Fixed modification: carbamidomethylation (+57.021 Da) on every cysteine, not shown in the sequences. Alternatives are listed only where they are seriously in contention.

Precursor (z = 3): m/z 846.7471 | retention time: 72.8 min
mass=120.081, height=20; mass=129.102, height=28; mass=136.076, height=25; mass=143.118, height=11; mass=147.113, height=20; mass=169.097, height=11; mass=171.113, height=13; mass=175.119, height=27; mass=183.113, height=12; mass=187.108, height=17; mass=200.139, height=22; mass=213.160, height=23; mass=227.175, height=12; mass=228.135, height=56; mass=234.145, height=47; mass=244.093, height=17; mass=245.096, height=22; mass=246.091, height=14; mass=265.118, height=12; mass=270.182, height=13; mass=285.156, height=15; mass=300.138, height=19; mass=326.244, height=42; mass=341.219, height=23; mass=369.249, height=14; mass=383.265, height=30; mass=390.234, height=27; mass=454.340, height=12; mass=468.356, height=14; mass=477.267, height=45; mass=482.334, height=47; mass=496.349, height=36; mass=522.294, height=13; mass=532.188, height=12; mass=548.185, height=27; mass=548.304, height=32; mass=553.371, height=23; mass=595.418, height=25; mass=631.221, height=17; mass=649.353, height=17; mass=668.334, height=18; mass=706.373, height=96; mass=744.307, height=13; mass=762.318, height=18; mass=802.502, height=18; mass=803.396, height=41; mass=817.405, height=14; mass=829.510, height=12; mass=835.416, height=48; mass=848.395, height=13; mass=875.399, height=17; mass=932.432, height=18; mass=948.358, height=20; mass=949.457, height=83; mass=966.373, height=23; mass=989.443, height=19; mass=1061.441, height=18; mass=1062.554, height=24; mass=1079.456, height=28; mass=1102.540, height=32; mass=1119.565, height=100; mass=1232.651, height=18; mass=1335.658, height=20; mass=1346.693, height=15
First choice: VSMPGMM(+15.99)DTILNLGLNEGTASGVSK
ID confidence: low, 55%
Runners-up: VSMPGM(+15.99)MDTILNLGLNEGTASGVSK [low, 45%]
The site of the modification is ambiguous.
Protein: Pyruvate, phosphate dikinase (GQ588_03370, A0A857DGC1)
Location: 99-123
Protein's organism: Dehalobacter restrictus
Measured neutral mass: 2537.219 Da
Identified fragments for the first candidate: 129.102 = y1-H2O | 143.118 = int(LG-CO) | 147.113 = y1 | 169.097 = b2-H2O | 171.113 = int(LG) | 187.108 = b2 | 200.139 = int(LN-CO) | 227.175 = int(IL) | 228.135 = int(LN) | 234.145 = y2 | 244.093 = int(NE) | 285.156 = int(NLG) | 300.138 = b3-H2O | 341.219 = int(ILN) | 390.234 = y4 | 477.267 = y5 | 548.185 = int(PGMM(+15.99)D) | 548.304 = y6 | 649.353 = y7 | 706.373 = y8 | 817.405 = y9-H2O | 835.416 = y9 | 932.432 = y10-NH3 | 948.358 = b9-H2O | 949.457 = y10 | 966.373 = b9 | 1061.441 = b10-H2O | 1079.456 = b10 | 1102.540 = y12-NH3 | 1119.565 = y12 | 1232.651 = y13 | 1346.693 = y14

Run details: Sample origin: Dehalobacter restrictus. Digested with trypsin. The instrument was Orbitrap Exploris 480, and the fragmentation method was HCD.